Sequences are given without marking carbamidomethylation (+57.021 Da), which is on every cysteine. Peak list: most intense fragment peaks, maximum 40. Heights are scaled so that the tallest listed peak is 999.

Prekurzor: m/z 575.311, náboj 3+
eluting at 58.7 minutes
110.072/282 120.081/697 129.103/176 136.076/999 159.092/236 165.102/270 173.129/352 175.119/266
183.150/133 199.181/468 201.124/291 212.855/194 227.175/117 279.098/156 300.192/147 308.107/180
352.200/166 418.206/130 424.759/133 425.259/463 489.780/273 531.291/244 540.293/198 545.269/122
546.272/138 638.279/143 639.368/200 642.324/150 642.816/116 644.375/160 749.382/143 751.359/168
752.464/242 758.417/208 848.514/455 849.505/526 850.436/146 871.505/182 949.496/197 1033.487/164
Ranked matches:
* LITLHLDVTDNENVK (prob. 0.60)
Observed mass: 1722.911 Da
Peak identities:
ion	m/z
Imm-H	110.07
y1-H2O	129.10
a2	199.18
b2	227.18
y11++	642.32
y13++	749.38
y9	1033.49
Further peaks fit a co-eluting peptide: YDLNLLQDR (2+), giving y1 175.12, b2 279.10, y3 418.21, y4 531.29, y5 644.38, y6 758.42, y7 871.51

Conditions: Material from Danio rerio was analysed. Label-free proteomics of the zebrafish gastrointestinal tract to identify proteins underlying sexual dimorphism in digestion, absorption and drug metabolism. The sample: material: gastrointestinal tract. Proteolytic enzyme: trypsin. How were the spectra acquired? On Q Exactive HF, using HCD.